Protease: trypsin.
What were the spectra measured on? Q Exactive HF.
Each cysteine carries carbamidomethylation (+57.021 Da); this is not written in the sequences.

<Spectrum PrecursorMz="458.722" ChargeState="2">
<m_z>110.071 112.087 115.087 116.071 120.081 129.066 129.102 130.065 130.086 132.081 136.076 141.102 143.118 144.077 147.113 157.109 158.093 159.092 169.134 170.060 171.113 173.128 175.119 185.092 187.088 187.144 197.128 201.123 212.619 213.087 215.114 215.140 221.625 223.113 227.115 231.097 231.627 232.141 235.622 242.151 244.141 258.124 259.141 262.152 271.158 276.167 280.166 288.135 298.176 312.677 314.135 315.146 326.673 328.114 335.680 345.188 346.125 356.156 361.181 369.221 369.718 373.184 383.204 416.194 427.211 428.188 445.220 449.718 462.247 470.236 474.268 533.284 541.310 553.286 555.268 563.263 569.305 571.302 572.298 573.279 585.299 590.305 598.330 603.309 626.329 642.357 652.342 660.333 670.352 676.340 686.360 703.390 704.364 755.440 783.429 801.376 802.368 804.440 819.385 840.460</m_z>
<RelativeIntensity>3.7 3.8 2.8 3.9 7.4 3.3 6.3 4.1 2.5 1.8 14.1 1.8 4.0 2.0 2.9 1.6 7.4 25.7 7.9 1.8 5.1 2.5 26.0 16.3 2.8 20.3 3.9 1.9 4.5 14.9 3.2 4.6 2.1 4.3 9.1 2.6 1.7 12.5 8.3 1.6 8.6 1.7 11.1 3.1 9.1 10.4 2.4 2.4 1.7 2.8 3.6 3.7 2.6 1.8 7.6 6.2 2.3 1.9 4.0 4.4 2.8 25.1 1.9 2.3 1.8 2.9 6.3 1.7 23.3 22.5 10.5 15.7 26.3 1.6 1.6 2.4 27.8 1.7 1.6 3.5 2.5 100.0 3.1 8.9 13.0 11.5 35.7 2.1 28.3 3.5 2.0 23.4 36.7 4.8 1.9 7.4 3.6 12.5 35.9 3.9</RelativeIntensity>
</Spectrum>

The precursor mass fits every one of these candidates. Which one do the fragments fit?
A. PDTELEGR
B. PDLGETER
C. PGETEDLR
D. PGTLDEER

A
The number of matched b and y ions is 9 for A, 4 for B, 2 for C and 2 for D.

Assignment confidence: 99%
Assigned peaks:
112.09  immonium R-17
157.11  y1-18
158.09  y1-17
175.12  y1
185.09  a2
213.09  b2
215.11  y2-17
232.14  y2
314.14  b3
328.11  internal-DTE-18
346.13  internal-DTE
361.18  y3
449.72  precursor-18^2+
474.27  y4
585.30  y5-18
603.31  y5
704.36  y6
801.38  y7-18
819.39  y7